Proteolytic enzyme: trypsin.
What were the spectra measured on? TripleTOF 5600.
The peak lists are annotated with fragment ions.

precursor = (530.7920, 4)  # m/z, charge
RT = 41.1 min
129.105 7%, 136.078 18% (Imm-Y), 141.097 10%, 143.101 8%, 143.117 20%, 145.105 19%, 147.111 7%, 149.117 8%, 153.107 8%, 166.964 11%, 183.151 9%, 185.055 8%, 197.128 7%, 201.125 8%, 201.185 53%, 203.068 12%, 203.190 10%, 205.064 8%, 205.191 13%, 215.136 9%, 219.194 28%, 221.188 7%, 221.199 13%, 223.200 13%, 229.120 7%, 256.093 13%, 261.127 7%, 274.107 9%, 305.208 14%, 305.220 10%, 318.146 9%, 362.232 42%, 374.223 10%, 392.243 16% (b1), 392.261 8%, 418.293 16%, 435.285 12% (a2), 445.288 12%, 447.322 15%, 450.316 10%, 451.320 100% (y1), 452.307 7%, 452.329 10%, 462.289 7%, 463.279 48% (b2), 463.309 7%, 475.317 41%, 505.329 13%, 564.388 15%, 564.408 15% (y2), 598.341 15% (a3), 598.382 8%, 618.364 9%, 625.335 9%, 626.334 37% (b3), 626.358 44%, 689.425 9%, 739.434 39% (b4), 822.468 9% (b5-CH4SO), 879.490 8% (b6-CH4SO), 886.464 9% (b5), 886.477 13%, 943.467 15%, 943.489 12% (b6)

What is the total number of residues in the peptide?
14 amino acid residues.

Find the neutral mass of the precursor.
The value is 2119.139 Da, the product of (m/z − 1.00728) and 4.

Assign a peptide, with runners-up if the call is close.
1) [+304.2054]-SAYLM[+15.9949]GLNSADLLK[+304.2054] (prob. 90%)

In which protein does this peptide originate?
Myosin-7 (MYH7, A0ABI7YM36), residues 384 to 397; it is shared, with other genes numbering 1.